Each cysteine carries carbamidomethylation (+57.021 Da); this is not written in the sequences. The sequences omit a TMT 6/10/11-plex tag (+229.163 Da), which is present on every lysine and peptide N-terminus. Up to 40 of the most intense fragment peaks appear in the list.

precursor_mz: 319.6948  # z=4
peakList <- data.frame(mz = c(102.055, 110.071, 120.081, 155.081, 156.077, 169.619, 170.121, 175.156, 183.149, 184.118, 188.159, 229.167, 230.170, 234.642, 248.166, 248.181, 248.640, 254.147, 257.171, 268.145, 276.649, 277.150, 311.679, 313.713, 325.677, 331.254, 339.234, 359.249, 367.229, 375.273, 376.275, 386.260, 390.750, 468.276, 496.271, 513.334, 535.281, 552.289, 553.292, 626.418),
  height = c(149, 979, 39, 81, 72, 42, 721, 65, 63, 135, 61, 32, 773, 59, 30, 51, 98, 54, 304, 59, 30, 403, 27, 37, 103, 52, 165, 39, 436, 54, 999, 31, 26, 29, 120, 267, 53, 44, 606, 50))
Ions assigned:
102.055	imm. E
110.071	imm. H
155.081	int(GP)
184.118	b1++
230.170	whole tag
248.640	b2++
257.171	y2++
268.145	b3-H2O++
277.150	b3++
313.713	y3++
325.677	b4++
339.234	a1+
359.249	y1-NH3+
367.229	b1+
376.275	y1+
390.750	y5++
468.276	a2+
496.271	b2+
513.334	y2+
535.281	b3-H2O+
553.292	b3+
626.418	y3+
Call: HEGPLHK - 0.99
Formula: C52[13C]8H96N14[15N]2O14; Calculated mass: 1274.7501 Da; Precursor mass error: -0.0 ppm; Residues whose order the peaks leave open: none

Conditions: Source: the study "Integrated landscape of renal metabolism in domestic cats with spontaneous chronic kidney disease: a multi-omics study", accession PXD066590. The sample was prepared from Felis catus. Sample details: material: kidney medulla. Proteins were proteolysed with trypsin. The mass spectrometer was Orbitrap Fusion Lumos.